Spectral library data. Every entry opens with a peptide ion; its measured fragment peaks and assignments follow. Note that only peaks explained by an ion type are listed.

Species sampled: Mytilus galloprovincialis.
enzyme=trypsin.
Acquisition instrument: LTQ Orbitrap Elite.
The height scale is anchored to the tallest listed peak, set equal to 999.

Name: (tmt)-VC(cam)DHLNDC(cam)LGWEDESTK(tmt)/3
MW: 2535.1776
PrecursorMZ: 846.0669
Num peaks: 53
102.0548 14 immonium E
110.0710 251 immonium H
133.0430 57 immonium C(cam)
159.0916 184 immonium W
216.1133 43 int(GW-CO)
217.0820 22 int(ES)
227.0665 17 int(ED-H2O)
228.1341 21 int(LN)
230.0769 42 int(ND)
230.1702 396 tag ion
244.1075 54 int(GW)
245.0769 17 int(ED)
246.1264 34 int(C(cam)L-CO)
251.1501 19 int(HL)
253.0933 18 int(DH)
274.1220 13 int(C(cam)L)
276.0651 22 int(C(cam)D)
301.2443 32 a1
329.2383 62 b1
331.1436 18 int(C(cam)LG)
343.1605 40 int(LND)
362.1765 18 b4-H2O(2+)
373.1503 12 int(GWE)
376.2753 207 y1
390.1082 30 int(NDC(cam))
413.1241 24 int(C(cam)DH)
459.3124 14 y2-H2O
475.7402 17 b6-H2O(2+)
477.3231 140 y2
480.2197 19 int(DHLN)
489.2694 48 b2
533.2510 23 b7-H2O(2+)
564.3549 232 y3
604.2963 856 b3
675.3883 53 y4-H2O
693.3983 178 y4
707.3295 13 b10(2+)
713.3591 716 a4
723.3433 33 b4-H2O
741.3547 999 b4
790.4097 13 y5-H2O
808.4253 235 y5
826.4448 31 a5
854.4409 195 b5
919.4531 69 y6-H2O
937.4669 215 y6
968.4773 236 b6
1066.4844 111 b7-NH3
1083.5048 583 b7
1123.5454 87 y7
1180.5680 188 y8
1226.5088 21 b8-NH3
1243.5298 114 b8
Reliability: confident

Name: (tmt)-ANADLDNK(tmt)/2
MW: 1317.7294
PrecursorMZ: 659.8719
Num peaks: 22
230.1700 999 tag ion
273.2123 182 a1
301.1137 22 int(NAD)
301.2070 186 b1
344.1449 19 int(DLD)
376.2757 196 y1
387.2547 79 a2
415.2498 178 b2
458.2911 67 a3
473.2953 21 y2-NH3
486.2856 44 b3
490.3184 253 y2
584.2836 27 b4-NH3
601.3138 473 b4
605.3443 79 y3
686.3994 35 a5
714.3973 59 b5
718.4288 123 y4
829.4249 255 b6
833.4578 82 y5
904.4861 35 y6
1318.7375 152 precursor
Reliability: confident